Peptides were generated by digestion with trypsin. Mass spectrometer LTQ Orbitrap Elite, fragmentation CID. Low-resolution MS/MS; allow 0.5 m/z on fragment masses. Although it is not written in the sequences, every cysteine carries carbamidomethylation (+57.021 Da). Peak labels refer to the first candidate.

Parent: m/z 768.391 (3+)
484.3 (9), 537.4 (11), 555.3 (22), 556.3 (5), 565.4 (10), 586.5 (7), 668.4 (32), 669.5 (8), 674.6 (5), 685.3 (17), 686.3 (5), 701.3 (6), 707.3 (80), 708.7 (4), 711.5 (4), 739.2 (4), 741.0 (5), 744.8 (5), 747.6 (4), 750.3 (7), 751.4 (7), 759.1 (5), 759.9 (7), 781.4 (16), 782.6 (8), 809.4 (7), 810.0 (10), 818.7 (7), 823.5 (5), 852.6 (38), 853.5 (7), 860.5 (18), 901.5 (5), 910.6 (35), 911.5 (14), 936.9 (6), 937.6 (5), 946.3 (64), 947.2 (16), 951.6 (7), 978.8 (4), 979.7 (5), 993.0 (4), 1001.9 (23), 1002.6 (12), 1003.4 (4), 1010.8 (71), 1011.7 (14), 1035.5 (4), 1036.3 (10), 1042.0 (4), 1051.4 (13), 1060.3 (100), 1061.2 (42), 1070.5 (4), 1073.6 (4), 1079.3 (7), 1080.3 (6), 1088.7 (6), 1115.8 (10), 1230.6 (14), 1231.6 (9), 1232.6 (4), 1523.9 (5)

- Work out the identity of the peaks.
  555.3 = y5; 668.4 = y6; 781.4 = y7; 1073.6 = y9; 741.0 = y12++; 946.3 = y16++; 1010.8 = y17++; 1060.3 = y18++; 707.3 = y18+++; 823.5 = b8; 1115.8 = b10; 1230.6 = b11; 818.7 = b14++; 1035.5 = b18++; 1079.3 = b19++; 484.3 = y4 or b5; 537.4 = y9++ or y5-H2O; 1001.9 = y17-H2O++ or y17-NH3++; 1051.4 = y18-H2O++ or y18-NH3++; 556.3 = y5 isotope; 669.5 = y6 isotope; 782.6 = y7 isotope; 1231.6 = b11 isotope

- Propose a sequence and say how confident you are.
  AIVEATTHYEDYELIAHLSK [almost certain]

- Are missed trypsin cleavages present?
  Count: 0.

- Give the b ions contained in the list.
  b8, b10, b11, b14, b18 and b19.

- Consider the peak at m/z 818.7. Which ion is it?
  The signal at m/z 818.7 is annotated b14++: the first 14 residues (AIVEATTHYEDYEL), charge 2+.